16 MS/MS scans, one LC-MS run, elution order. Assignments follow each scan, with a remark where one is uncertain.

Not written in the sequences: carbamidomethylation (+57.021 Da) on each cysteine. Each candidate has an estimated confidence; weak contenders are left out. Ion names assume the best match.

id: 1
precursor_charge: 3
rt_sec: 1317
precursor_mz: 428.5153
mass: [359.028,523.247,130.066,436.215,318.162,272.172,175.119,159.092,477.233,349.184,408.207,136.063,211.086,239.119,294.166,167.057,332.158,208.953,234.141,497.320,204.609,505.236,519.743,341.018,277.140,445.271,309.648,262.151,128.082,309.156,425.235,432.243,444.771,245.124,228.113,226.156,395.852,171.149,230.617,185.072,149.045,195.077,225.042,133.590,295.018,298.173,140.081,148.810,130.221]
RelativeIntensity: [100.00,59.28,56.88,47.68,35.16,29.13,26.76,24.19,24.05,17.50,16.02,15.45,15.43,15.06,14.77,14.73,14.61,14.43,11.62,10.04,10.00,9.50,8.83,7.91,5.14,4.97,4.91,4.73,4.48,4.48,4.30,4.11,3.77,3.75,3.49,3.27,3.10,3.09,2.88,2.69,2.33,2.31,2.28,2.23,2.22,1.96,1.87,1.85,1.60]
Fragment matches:
175.119: y1 +R
262.151: y2 +S
349.184: y3 +S
436.215: y4 +S
523.247: y5 +S
294.166: b2 +RH
408.207: b3 +N
204.609: b3^2
245.124: y2-NH3
332.158: y3-NH3
505.236: y5-H2O
277.140: b2-NH3
477.233: b4-H3PO4
239.119: b4-H3PO4^2
395.852: prec-H3PO4^3
159.092: immonium W
Top hit: RHNS[+79.9663]WSSSSR (confidence 99%)
Theoretical neutral mass: 1282.5204 Da | Matched intensity: 43% | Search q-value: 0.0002 | Protein match: Enhancer of mRNA-decapping protein 3 (EDC3, Q96F86) | Taxon: Homo sapiens | Precursor neutral mass: 1282.524 Da | Stretches of unproven order: R1-H2, S4-W5

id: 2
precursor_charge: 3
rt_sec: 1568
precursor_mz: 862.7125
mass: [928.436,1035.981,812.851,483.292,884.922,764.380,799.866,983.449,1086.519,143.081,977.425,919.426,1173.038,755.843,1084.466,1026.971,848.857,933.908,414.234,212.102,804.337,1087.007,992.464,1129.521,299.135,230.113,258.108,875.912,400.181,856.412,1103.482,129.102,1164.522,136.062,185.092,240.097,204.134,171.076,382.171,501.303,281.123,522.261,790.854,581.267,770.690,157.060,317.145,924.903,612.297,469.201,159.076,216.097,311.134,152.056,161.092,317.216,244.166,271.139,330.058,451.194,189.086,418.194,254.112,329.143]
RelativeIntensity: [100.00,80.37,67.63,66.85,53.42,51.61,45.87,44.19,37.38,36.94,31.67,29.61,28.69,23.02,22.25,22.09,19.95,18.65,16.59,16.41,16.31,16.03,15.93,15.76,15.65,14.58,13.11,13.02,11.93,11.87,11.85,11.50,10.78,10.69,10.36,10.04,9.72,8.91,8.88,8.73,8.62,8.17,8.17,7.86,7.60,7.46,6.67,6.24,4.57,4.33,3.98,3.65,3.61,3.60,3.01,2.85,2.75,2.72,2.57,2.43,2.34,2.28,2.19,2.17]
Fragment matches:
204.134: y2 +GK
317.216: y3 +I
581.267: y5 +PS[+79.9663]
848.857: y15^2
933.908: y17^2 +GL
977.425: y18^2 +S
143.081: b2 +AA
230.113: b3 +S
317.145: b4 +S
418.194: b5 +T
129.102: y1-H2O
483.292: y5-H3PO4
612.297: y11-H3PO4^2
799.866: y15-H3PO4^2
856.412: y16-H3PO4^2
884.922: y17-H3PO4^2
924.903: y17-H2O^2
928.436: y18-H3PO4^2
992.464: y19-H3PO4^2
1035.981: y20-H3PO4^2
212.102: b3-H2O
299.135: b4-H2O
400.181: b5-H2O
159.076: internal AS
161.092: internal ST-CO
171.076: internal ST-H2O
189.086: internal ST
216.097: internal SQ
Top hit: AASSTSQSGLSNSSHNCSNKPS[+79.9663]IGK (confidence 90%) or AASSTSQSGLSNSSHNCS[+79.9663]NKPSIGK (confidence 10%)
Theoretical neutral mass: 2585.1177 Da | Matched intensity: 53% | Protein match: Hyccin (HYCC1, Q9BYI3) | Taxon: Homo sapiens | Precursor neutral mass: 2585.116 Da | Stretches of unproven order: S6-Q7, G9-L10, S11-K20, P21-S22, G24-K25

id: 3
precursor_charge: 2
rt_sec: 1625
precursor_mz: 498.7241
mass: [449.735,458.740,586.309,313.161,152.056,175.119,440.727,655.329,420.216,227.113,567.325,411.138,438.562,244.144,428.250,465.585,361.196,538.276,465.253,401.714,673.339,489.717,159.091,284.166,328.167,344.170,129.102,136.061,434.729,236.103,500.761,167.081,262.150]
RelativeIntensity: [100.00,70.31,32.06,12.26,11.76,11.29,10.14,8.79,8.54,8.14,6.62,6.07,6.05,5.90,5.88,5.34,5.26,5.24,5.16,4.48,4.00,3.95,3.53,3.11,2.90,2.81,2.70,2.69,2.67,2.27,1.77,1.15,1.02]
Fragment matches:
175.119: y1 +R
361.196: y2 +W
586.309: y4 +PQ
411.138: b3 +SRS[+79.9663]
344.170: y2-NH3
655.329: y5-H3PO4
328.167: y5-H3PO4^2
227.113: b2-NH3
313.161: b3-H3PO4
538.276: b5-H3PO4
449.735: prec-H3PO4^2
489.717: prec-H2O^2
159.091: immonium W
Top hit: SRS[+79.9663]PQWR (confidence 98%)
Theoretical neutral mass: 995.4338 Da | Matched intensity: 56% | Protein match: Serine/arginine repetitive matrix protein 2 (SRRM2, Q9UQ35) | Taxon: Homo sapiens | Precursor neutral mass: 995.434 Da | Stretches of unproven order: S1-S3, P4-Q5

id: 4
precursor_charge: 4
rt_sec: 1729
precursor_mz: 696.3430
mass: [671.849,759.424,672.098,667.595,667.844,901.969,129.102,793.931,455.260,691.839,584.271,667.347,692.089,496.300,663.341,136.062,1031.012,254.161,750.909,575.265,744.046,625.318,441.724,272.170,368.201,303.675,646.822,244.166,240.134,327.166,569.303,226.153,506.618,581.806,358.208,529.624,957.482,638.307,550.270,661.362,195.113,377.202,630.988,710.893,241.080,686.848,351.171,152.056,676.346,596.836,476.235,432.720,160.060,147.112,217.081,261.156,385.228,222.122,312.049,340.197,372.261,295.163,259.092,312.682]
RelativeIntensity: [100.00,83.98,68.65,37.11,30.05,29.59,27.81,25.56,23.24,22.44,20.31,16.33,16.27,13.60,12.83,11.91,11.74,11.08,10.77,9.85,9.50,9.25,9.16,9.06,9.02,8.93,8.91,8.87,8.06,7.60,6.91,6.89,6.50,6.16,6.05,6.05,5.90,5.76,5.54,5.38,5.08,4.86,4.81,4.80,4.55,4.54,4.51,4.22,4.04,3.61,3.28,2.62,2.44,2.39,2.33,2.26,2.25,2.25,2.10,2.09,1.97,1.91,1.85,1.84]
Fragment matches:
147.112: y1 +K
261.156: y2 +N
358.208: y3 +P
455.260: y4 +P
569.303: y5 +N
596.836: y10^2
661.362: y11^2 +E
710.893: y12^2 +V
759.424: y13^2 +P
506.618: y13^3
254.161: b2 +RP
368.201: b3 +N
496.300: b4 +K
312.682: b5^2 +Q
377.202: b6^2 +E
441.724: b7^2 +E
129.102: y1-H2O
340.197: y3-H2O
750.909: y13-NH3^2
793.931: y14-H3PO4^2
901.969: y16-H3PO4^2
1031.012: y18-H3PO4^2
303.675: b5-H2O^2
432.720: b7-H2O^2
476.235: b8-H2O^2
584.271: b10-H3PO4^2
671.849: prec-H3PO4^4
691.839: prec-H2O^4
692.089: prec-NH3^4
195.113: internal PP
217.081: internal ES
241.080: internal EE-H2O
259.092: internal EE
672.098: prec-H3PO4^4+i
Top hit: RPNKQEESES[+79.9663]PVERPLKENPPNK (confidence 90%) or RPNKQEES[+79.9663]ESPVERPLKENPPNK (confidence 5%)
Theoretical neutral mass: 2781.3447 Da | Matched intensity: 69% | Protein match: SRSF protein kinase 1 (SRPK1, Q96SB4) | Taxon: Homo sapiens | Precursor neutral mass: 2781.343 Da | Stretches of unproven order: R1-P2, S8-S10, R14-E18

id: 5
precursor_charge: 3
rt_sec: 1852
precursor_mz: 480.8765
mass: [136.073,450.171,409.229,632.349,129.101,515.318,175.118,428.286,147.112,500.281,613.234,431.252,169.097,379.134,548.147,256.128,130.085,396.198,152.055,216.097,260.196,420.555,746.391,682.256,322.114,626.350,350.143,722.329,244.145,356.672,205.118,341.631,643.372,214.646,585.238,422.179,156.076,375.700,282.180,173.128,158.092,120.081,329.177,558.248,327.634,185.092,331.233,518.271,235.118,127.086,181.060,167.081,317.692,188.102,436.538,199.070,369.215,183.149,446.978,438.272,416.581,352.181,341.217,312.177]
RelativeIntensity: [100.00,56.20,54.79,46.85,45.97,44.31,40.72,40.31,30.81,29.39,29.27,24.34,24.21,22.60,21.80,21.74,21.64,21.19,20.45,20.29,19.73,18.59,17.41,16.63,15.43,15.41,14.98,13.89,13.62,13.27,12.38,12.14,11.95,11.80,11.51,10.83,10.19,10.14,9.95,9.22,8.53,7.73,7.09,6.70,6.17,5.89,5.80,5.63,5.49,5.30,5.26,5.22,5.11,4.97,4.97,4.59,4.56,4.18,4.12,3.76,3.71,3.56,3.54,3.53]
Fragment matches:
147.112: y1 +K
260.196: y2 +I
331.233: y3 +A
428.286: y4 +P
214.646: y4^2
515.318: y5 +S
643.372: y6 +Q
548.147: b5
129.101: y1-H2O
130.085: y1-NH3
626.350: y6-NH3
322.114: b3-H3PO4
379.134: b4-H3PO4
450.171: b5-H3PO4
613.234: b6-H3PO4
167.081: internal SP-H2O
169.097: internal PA
185.092: internal SP
188.102: internal SQ-CO
216.097: internal SQ
256.128: internal SPA
282.180: internal PAI
369.215: internal SPAI
136.073: immonium Y
Top hit: S[+79.9663]DHGAYSQSPAIK (confidence 99%)
Theoretical neutral mass: 1439.6082 Da | Matched intensity: 53% | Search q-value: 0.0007 | Protein match: DDB1- and CUL4-associated factor 1 (DCAF1, Q9Y4B6) | Taxon: Homo sapiens | Precursor neutral mass: 1439.608 Da | Stretches of unproven order: S1-A5, Y6-S7

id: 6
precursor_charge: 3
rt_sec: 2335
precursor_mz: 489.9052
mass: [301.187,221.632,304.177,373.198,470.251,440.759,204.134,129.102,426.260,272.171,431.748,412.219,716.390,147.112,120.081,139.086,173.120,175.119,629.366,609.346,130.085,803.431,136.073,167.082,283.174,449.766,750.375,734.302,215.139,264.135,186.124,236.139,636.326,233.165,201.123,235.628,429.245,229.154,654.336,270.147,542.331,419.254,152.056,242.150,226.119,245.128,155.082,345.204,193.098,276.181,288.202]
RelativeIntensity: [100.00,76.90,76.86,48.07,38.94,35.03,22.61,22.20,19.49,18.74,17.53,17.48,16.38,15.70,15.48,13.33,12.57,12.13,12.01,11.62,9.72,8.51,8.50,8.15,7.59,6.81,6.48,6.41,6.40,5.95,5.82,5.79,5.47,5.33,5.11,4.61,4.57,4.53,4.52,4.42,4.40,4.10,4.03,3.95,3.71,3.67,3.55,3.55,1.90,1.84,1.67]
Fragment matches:
147.112: y1 +K
204.134: y2 +G
301.187: y3 +P
429.245: y4 +Q
542.331: y5 +L
629.366: y6 +S
716.390: y7 +S
803.431: y8 +S
304.177: b2 +RF
129.102: y1-H2O
130.085: y1-NH3
186.124: y2-H2O
283.174: y3-H2O
412.219: y4-NH3
373.198: b3-H3PO4
470.251: b4-H3PO4
235.628: b4-H3PO4^2
654.336: b6-H3PO4
734.302: b6-H2O
276.181: a2
155.082: internal PG
201.123: internal SL
226.119: internal QP
242.150: internal LQ
120.081: immonium F
Top hit: RFS[+79.9663]PPSSSLQPGK (confidence 99%)
Theoretical neutral mass: 1466.6919 Da | Matched intensity: 60% | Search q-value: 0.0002 | Protein match: Runt-related transcription factor 2 (RUNX2, Q13950) | Taxon: Homo sapiens | Precursor neutral mass: 1466.694 Da | Stretches of unproven order: R1-F2, S3-P5

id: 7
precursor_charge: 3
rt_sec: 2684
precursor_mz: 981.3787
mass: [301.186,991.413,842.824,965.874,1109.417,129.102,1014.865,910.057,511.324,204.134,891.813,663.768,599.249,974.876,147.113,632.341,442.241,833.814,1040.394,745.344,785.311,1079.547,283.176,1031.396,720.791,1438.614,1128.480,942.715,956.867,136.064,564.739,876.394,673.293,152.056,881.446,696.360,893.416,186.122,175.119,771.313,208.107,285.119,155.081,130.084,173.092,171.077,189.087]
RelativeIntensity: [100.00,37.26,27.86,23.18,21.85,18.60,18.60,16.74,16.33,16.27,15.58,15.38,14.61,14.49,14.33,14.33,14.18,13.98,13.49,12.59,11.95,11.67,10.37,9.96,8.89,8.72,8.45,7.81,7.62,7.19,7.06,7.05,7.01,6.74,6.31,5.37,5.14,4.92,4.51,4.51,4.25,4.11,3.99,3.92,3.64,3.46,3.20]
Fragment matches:
147.113: y1 +K
204.134: y2 +G
301.186: y3 +P
511.324: y5 +PL
442.241: b4
745.344: b7 +SSE
876.394: b8 +M
991.413: b9 +D
1128.480: b10 +H
564.739: b10^2
891.813: b15^2
129.102: y1-H2O
130.084: y1-NH3
186.122: y2-H2O
283.176: y3-H2O
599.249: b11-H3PO4^2
663.768: b12-H3PO4^2
720.791: b13-H3PO4^2
785.311: b14-H3PO4^2
842.824: b15-H3PO4^2
974.876: b17-H3PO4^2
1014.865: b17-H2O^2
1040.394: b18-H3PO4^2
155.081: internal PG
Top hit: GRLDSSEMDHS[+79.9663]ENEDYTMSS[+79.9663]PLPGK (confidence 75%) or GRLDSSEMDHS[+79.9663]ENEDYT[+79.9663]MSSPLPGK (confidence 10%) or GRLDSSEMDHS[+79.9663]ENEDYTMS[+79.9663]SPLPGK (confidence 10%)
Protein match: Sister chromatid cohesion protein PDS5 homolog B (PDS5B, Q9NTI5) | Taxon: Homo sapiens | Precursor neutral mass: 2941.114 Da

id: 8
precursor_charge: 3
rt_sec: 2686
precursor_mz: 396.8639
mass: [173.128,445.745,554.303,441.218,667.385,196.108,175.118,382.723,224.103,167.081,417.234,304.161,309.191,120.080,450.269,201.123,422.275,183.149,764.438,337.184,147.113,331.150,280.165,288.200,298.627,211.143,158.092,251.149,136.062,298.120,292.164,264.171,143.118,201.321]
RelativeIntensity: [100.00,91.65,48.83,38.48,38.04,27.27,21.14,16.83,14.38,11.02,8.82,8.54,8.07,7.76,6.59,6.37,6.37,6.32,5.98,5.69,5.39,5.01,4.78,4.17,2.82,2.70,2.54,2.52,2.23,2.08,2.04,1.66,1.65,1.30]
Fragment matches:
175.118: y1 +R
304.161: y2 +E
441.218: y3 +H
554.303: y4 +L
667.385: y5 +L
764.438: y6 +P
382.723: y6^2
201.123: b2 +SL
158.092: y1-NH3
417.234: y7-H3PO4^2
445.745: y8-H3PO4^2
173.128: a2
183.149: internal PL-CO
211.143: internal PL
251.149: internal LH
Top hit: SLGS[+79.9663]PLLHER (confidence 99%)
Theoretical neutral mass: 1187.5700 Da | Matched intensity: 77% | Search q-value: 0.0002 | Protein match: TRAF family member-associated NF-kappa-B activator (TANK, Q92844) | Taxon: Homo sapiens | Precursor neutral mass: 1187.570 Da | Stretches of unproven order: S1-L2, G3-S4

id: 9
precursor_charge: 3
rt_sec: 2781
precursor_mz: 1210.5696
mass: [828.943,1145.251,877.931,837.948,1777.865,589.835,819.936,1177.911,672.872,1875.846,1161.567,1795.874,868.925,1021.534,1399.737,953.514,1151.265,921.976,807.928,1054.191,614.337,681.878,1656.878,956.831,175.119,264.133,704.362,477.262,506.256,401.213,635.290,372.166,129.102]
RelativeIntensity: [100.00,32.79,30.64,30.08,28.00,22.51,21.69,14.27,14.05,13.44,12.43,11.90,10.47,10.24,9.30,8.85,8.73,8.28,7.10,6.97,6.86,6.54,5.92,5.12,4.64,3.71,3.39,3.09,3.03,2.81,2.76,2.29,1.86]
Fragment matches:
175.119: y1 +R
401.213: y3 +PE
614.337: y5 +GR
953.514: y8 +PLE
477.262: y8^2
589.835: y10^2 +PK
877.931: y15^2
372.166: b3 +WGQ
1875.846: b17
672.872: y12-H3PO4^2
1656.878: y15-H3PO4
828.943: y15-H3PO4^2
868.925: y15-H2O^2
921.976: y17-H3PO4^2
635.290: b6-H3PO4
1777.865: b17-H3PO4
1177.911: prec-H3PO4^3
Top hit: WGQPPS[+79.9663]PTPVPRPPDADPNTPS[+79.9663]PKPLEGRPER (confidence 30%) or WGQPPS[+79.9663]PTPVPRPPDADPNT[+79.9663]PSPKPLEGRPER (confidence 25%) or WGQPPSPT[+79.9663]PVPRPPDADPNTPS[+79.9663]PKPLEGRPER (confidence 15%) or WGQPPSPT[+79.9663]PVPRPPDADPNT[+79.9663]PSPKPLEGRPER (confidence 15%)
Protein match: Chromodomain-helicase-DNA-binding protein 4 (CHD4, Q14839) | Taxon: Homo sapiens | Precursor neutral mass: 3628.687 Da

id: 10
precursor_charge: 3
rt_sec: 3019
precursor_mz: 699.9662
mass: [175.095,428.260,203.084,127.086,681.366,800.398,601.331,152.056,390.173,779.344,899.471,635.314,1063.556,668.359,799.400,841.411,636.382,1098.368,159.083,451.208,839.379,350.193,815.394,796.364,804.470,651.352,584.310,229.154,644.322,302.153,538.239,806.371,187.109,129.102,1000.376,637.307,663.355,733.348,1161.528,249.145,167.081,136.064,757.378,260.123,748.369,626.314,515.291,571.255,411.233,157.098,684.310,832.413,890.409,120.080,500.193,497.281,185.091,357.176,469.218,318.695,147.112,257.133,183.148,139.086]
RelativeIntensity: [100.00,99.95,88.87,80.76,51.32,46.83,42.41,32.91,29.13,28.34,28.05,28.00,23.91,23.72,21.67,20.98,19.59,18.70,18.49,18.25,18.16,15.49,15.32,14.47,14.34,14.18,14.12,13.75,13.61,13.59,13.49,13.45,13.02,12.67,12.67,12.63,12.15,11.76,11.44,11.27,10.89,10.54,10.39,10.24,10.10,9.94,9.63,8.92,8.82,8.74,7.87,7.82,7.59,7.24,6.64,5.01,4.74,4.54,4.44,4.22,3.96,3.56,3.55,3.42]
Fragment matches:
428.260: y4
779.344: y7 +PSS[+79.9663]
390.173: y7^2
1161.528: y11
203.084: b2 +AM
302.153: b3 +V
411.233: y4-NH3
497.281: y5-H3PO4
249.145: y5-H3PO4^2
584.310: y6-H3PO4
681.366: y7-H3PO4
1063.556: y11-H3PO4
684.310: y13-H3PO4^2
806.371: y15-H3PO4^2
839.379: b8-H3PO4
469.218: internal SPFH
120.080: immonium F
Top hit: AMVSPFHS[+79.9663]PPSTPSS[+79.9663]PGVR (confidence 65%) or AMVSPFHS[+79.9663]PPSTPS[+79.9663]SPGVR (confidence 20%) or AMVS[+79.9663]PFHSPPSTPSS[+79.9663]PGVR (confidence 5%)
Protein match: CapZ-interacting protein (RCSD1, Q6JBY9) | Taxon: Homo sapiens | Precursor neutral mass: 2096.877 Da

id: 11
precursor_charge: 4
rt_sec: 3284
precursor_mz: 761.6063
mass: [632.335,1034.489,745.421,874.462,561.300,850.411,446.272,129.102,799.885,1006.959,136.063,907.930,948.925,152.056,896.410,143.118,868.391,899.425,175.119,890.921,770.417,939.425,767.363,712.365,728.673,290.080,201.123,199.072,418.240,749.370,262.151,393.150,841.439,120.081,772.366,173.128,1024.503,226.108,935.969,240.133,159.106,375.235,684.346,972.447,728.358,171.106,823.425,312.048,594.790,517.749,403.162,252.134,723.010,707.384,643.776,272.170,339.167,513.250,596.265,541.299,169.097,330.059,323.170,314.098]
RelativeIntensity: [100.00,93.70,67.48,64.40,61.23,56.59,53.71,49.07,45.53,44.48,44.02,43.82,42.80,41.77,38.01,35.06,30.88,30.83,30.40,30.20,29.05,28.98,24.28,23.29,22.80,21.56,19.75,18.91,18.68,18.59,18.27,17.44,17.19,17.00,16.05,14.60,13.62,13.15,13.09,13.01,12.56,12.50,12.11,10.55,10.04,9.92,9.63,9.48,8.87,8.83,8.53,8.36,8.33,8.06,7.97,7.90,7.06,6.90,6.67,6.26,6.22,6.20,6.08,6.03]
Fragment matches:
175.119: y1 +R
262.151: y2 +S
375.235: y3 +L
446.272: y4 +A
561.300: y5 +D
632.335: y6 +A
745.421: y7 +L
874.462: y8 +E
1034.489: y9 +C
517.749: y9^2
201.123: b2 +LS
939.425: b8
948.925: b18^2
907.930: y17-NH3^2
728.358: b7-H3PO4
841.439: b8-H3PO4
173.128: a2
290.080: internal CE
403.162: internal ICE
Top hit: LSS[+79.9663]SKENLDASKENGAGQICELADALSR (confidence 45%) or LSSS[+79.9663]KENLDASKENGAGQICELADALSR (confidence 40%)
Protein match: Ubiquitin carboxyl-terminal hydrolase 32 (USP32, Q8NFA0) | Taxon: Homo sapiens | Precursor neutral mass: 3042.396 Da

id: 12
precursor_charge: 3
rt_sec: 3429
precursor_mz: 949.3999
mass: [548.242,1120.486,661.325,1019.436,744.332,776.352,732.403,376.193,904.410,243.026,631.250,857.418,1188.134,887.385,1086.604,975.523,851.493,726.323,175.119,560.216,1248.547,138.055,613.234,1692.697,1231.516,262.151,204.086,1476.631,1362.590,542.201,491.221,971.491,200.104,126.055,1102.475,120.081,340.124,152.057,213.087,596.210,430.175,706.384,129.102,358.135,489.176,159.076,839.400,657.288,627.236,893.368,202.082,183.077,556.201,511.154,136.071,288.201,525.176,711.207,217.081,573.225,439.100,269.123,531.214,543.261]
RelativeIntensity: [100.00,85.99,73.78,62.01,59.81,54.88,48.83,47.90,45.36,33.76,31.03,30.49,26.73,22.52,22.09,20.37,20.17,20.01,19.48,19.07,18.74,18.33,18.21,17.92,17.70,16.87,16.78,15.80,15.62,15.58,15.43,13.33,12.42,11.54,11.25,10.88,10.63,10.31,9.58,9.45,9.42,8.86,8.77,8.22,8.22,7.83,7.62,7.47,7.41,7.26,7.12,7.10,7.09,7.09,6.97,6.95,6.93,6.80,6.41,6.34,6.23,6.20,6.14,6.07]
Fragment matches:
175.119: y1 +R
262.151: y2 +S
376.193: y3 +N
491.221: y4 +D
548.242: y5 +G
661.325: y6 +L
776.352: y7 +D
904.410: y8 +Q
1019.436: y9 +D
1120.486: y10 +T
1248.547: y11 +Q
1362.590: y12 +N
1476.631: y13 +N
1692.697: y15 +SE
202.082: b2 +SN
531.214: y5-NH3
887.385: y8-NH3
1102.475: y10-H2O
1231.516: y11-NH3
358.135: b4-H3PO4
489.176: b5-H3PO4
560.216: b6-H3PO4
631.250: b7-H3PO4
744.332: b8-H3PO4
857.418: b9-H3PO4
200.104: internal AQ
217.081: internal SE
Top hit: SNSS[+79.9663]MAALIAQSENNQTDQDLGDNSR (confidence 55%) or SNS[+79.9663]SMAALIAQSENNQTDQDLGDNSR (confidence 45%)
Protein match: Protein AF-10 (MLLT10, P55197) | Taxon: Homo sapiens | Precursor neutral mass: 2845.178 Da

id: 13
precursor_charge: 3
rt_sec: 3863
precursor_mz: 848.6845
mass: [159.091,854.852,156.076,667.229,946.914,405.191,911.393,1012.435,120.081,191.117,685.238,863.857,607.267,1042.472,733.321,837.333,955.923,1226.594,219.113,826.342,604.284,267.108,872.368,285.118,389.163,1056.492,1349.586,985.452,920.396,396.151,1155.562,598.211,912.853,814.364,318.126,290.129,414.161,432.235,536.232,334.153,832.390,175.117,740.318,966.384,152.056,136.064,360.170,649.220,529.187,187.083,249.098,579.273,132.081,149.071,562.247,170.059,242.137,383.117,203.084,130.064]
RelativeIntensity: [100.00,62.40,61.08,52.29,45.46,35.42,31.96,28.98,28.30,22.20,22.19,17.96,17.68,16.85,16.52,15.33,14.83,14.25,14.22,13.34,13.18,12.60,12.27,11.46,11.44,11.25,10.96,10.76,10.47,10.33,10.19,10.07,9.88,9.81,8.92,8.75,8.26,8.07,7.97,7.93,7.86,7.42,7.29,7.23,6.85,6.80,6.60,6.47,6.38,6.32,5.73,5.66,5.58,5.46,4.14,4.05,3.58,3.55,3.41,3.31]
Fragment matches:
156.076: y1 +H
285.118: y2 +E
414.161: y3 +E
529.187: y4 +D
912.853: y16^2
219.113: b2 +AF
405.191: b3 +W
536.232: b4 +M
607.267: b5 +A
1349.586: b12
267.108: y2-H2O
396.151: y3-H2O
598.211: y5-H3PO4
685.238: y6-H3PO4
863.857: y16-H3PO4^2
920.396: y17-H3PO4^2
955.923: y18-H3PO4^2
191.117: a2
579.273: a5
203.084: internal MA
290.129: internal WM-CO
318.126: internal WM
334.153: internal FW
389.163: internal WMA
120.081: immonium F
159.091: immonium W
Top hit: AFWMAIGGDRDEIEGLSS[+79.9663]DEEH (confidence 65%) or AFWMAIGGDRDEIEGLS[+79.9663]SDEEH (confidence 30%)
Protein match: Alpha- and gamma-adaptin-binding protein p34 (AAGAB, Q6PD74) | Taxon: Homo sapiens | Precursor neutral mass: 2543.032 Da

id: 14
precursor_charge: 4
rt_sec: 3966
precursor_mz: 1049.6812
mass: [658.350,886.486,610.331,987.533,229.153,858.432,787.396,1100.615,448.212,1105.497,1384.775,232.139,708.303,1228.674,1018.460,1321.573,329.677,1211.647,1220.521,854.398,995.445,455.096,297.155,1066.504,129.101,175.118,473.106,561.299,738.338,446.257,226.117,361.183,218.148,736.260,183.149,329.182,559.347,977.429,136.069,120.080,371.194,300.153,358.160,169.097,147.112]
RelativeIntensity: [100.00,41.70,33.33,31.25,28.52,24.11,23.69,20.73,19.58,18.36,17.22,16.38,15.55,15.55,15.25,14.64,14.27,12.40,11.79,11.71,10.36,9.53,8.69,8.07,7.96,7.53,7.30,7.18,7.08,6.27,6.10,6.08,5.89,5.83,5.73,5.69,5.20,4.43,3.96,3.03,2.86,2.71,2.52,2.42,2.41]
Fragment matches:
175.118: y1 +R
232.139: y2 +G
361.183: y3 +E
448.212: y4 +S
561.299: y5 +L
658.350: y6 +P
329.677: y6^2
787.396: y7 +E
858.432: y8 +A
1018.460: y9 +C
1105.497: y10 +S
1220.521: y11 +D
1321.573: y12 +T
297.155: b3-H3PO4
738.338: b7-H3PO4
995.445: b10-H3PO4
300.153: internal GLE
358.160: internal LED
371.194: internal LEQ
Top hit: NLS[+79.9663]PSQEEAGLEDGVS[+79.9663]GEISDTELEQTDSCAEPLSEGR (confidence 35%) or NLS[+79.9663]PSQEEAGLEDGVSGEIS[+79.9663]DTELEQTDSCAEPLSEGR (confidence 30%) or NLS[+79.9663]PSQEEAGLEDGVSGEISDT[+79.9663]ELEQTDSCAEPLSEGR (confidence 15%)
Precursor neutral mass: 4194.696 Da

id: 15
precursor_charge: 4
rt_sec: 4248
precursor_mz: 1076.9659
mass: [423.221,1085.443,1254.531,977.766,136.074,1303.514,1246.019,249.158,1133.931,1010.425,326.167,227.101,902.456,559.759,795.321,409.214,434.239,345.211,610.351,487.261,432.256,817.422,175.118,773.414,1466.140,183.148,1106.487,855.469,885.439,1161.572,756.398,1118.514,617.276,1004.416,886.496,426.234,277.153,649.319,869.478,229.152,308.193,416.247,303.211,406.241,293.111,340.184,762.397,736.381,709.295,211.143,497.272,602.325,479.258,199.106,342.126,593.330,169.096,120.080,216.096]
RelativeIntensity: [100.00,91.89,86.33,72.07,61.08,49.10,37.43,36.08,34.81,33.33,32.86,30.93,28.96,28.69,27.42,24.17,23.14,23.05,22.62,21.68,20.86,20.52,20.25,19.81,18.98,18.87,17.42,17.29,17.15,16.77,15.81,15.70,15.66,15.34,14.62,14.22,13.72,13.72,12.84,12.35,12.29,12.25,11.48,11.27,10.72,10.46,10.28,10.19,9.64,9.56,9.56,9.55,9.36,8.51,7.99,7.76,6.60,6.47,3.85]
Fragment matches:
175.118: y1 +R
303.211: y2 +K
432.256: y3 +E
817.422: y7
409.214: y7^2
1118.514: y10 +GED
559.759: y10^2
617.276: y11^2 +D
277.153: b2 +YL
773.414: b7
886.496: b8 +L
709.295: y13-H3PO4^2
795.321: y15-H3PO4^2
869.478: b8-NH3
1161.572: b10-NH3
249.158: a2
308.193: internal PPL
326.167: internal PLD
340.184: internal PEL
342.126: internal DPE
423.221: internal PPLD
426.234: internal PLNT
497.272: internal PLNTA
610.351: internal PLNTAL
649.319: internal PPLDPE
136.074: immonium Y
Top hit: YLPLNTALYEPPLDPELPALDS[+79.9663]DGDS[+79.9663]DDGEDGRGDEKR (confidence 70%) or YLPLNTALY[+79.9663]EPPLDPELPALDSDGDS[+79.9663]DDGEDGRGDEKR (confidence 15%)
Protein match: PHD finger protein 10 (PHF10, Q8WUB8) | Taxon: Homo sapiens | Precursor neutral mass: 4303.834 Da

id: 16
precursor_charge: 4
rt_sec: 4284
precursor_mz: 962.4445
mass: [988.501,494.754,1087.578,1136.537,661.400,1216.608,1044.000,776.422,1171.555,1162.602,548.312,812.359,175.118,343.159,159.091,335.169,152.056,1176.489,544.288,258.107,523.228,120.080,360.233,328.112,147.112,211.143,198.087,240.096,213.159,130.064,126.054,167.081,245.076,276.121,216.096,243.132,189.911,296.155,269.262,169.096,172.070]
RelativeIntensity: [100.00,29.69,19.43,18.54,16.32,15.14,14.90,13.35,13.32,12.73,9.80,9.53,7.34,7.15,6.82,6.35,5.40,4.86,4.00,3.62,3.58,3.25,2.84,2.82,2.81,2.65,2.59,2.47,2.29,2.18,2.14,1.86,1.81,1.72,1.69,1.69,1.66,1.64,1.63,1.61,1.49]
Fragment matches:
175.118: y1 +R
360.233: y3 +GK
548.312: y5 +ST
661.400: y6 +I
776.422: y7 +D
988.501: y9 +PD
494.754: y9^2
1087.578: y10 +V
544.288: y10^2
1216.608: y11 +E
276.121: b3 +SST
1044.000: y19-H3PO4^2
1136.537: y21-H3PO4^2
258.107: b3-H2O
1176.489: b11-H2O
198.087: internal QS-H2O
213.159: internal LV
216.096: internal QS
243.132: internal LE
328.112: internal PDD
343.159: internal NDL
159.091: immonium W
Top hit: SSTMNDLVQSMVLAGQWTGS[+79.9663]TENLEVPDDISTGKR (confidence 35%) or SSTMNDLVQSMVLAGQWT[+79.9663]GSTENLEVPDDISTGKR (confidence 30%) or SSTMNDLVQSMVLAGQWTGST[+79.9663]ENLEVPDDISTGKR (confidence 20%)
Protein match: Isoform 2 of Girdin (CCDC88A, Q3V6T2-2) | Taxon: Homo sapiens | Precursor neutral mass: 3845.749 Da

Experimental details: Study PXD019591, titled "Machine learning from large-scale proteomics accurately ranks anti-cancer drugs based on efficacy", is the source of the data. Material from Homo sapiens was analysed. Sample details: material: cancer cell line. Proteins were proteolysed with trypsin. The instrument in this experiment was Q Exactive Plus.